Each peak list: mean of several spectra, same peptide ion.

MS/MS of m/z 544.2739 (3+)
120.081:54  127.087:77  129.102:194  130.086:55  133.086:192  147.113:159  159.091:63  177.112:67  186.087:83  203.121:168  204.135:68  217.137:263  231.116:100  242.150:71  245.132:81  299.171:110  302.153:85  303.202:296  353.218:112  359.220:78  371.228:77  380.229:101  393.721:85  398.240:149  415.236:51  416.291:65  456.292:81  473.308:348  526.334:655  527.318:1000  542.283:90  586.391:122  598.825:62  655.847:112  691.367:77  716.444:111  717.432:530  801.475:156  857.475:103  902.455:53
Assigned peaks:
147.113 → y1
902.455 → y8
857.475 → b8
129.102 → y1-H2O
130.086 → y1-NH3
159.091 → imm. W
Plausible peptides:
#1 AN(deam)ATAWLKDNPETAK	0.50
#2 ANATAWLKDN(deam)PETAK	0.10

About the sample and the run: organism=Escherichia coli. Peptide fragmentation: HCD.